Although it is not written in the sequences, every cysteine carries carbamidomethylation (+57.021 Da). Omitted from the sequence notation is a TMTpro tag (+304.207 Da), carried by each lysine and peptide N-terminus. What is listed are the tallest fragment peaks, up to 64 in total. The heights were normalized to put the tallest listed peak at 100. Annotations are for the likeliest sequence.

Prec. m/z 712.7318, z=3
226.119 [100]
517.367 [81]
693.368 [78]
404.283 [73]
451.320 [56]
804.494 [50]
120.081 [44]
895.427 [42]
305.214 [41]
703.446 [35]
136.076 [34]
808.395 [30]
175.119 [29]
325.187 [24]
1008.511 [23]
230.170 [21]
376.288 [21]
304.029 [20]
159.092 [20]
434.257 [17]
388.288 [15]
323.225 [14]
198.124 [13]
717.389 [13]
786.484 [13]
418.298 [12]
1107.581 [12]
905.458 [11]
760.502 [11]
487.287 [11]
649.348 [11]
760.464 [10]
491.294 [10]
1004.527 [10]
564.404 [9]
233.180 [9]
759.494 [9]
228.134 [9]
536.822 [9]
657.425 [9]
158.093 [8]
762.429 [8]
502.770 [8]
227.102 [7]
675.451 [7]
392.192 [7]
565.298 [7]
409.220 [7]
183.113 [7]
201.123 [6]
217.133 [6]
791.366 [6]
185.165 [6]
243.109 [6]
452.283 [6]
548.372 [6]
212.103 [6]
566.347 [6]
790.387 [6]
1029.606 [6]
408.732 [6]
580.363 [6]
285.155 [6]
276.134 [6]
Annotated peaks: y1 +R = 175.12, y3 +FS = 409.22, y6 +GVQ = 693.37, y7 +N[Deamidated] = 808.40, y8 +S = 895.43, y9 +L = 1008.51, y10 +V = 1107.58, b1 +V = 404.28, b2 +L = 517.37, b3 +W = 703.45, b4 +T = 804.49, b6 +PQ = 1029.61, y1-NH3 = 158.09, y3-NH3 = 392.19, y7-H2O = 790.39, y7-NH3 = 791.37, b4-H2O = 786.48, a1 = 376.29, a3 = 675.45, int LS-H2O = 183.11, int PQ-CO = 198.12, int LS = 201.12, int PQ = 226.12, int QV = 228.13, int QF = 276.13, int GVQ = 285.16, int PQV = 325.19, F immonium = 120.08, W immonium = 159.09, intact tag = 305.21
Interpretation: VLWTPQVLSN[Deamidated]GVQFSR
Confidence: 99%
Close rivals: none in contention
Mods: deamidation on N10 | Elemental formula: C92[13C]7H155N23[15N]2O27 | Theoretical neutral mass: 2135.1700 Da | Matched intensity: 67% | Cleavages seen: 11 of 15 | Organism: Rattus norvegicus | Order not fixed by the main ion series: P5-Q6, G11-Q13, F14-S15

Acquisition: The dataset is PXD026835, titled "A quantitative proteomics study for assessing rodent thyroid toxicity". The specimen is from Rattus norvegicus. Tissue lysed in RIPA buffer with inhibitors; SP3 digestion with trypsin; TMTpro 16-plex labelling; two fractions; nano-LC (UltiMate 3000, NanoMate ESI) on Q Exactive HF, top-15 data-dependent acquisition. Conditions of this sample: strain: Wistar (RjHan:WI), male; material: liver; fraction: 2. Proteins were cut into peptides with trypsin. Acquisition details: instrument Q Exactive HF, fragmentation HCD.